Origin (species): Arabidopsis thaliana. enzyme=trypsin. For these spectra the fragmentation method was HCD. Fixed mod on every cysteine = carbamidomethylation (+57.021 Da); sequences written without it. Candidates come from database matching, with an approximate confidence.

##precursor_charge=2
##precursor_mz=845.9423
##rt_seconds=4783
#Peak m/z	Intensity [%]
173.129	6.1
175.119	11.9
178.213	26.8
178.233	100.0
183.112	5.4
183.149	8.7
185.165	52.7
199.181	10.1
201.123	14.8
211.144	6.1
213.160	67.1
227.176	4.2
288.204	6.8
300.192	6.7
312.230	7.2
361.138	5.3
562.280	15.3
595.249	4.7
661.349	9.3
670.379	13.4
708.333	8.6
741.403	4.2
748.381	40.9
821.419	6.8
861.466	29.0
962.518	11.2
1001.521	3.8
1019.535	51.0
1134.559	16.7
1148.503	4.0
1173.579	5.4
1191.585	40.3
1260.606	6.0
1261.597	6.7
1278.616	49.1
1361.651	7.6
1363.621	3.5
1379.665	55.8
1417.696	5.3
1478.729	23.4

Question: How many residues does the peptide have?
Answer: 16 residues in total.

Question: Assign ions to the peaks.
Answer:
- y1 +R, 175.119
- y2 +L, 288.204
- y4 +CN, 562.280
- y5 +V, 661.349
- y6 +S, 748.381
- y7 +L, 861.466
- y8 +T, 962.518
- y9 +G, 1019.535
- y10 +D, 1134.559
- y11 +G, 1191.585
- y12 +S, 1278.616
- y13 +T, 1379.665
- y14 +V, 1478.729
- b2 +LV, 213.160
- b3 +V, 312.230
- y9-H2O, 1001.521
- y11-H2O, 1173.579
- y12-H2O, 1260.606
- y12-NH3, 1261.597
- y13-H2O, 1361.651
- a2, 185.165
- internal VT-CO, 173.129
- internal VT-H2O, 183.112
- internal VT, 201.123
- internal VVT, 300.192
- internal TSGD, 361.138

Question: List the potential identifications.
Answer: LVVTSGDGTLSVCNLR - 0.99

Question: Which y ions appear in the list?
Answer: y1, y2, y4, y5, y6, y7, y8, y9, y10, y11, y12, y13 and y14.

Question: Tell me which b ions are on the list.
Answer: b2 and b3.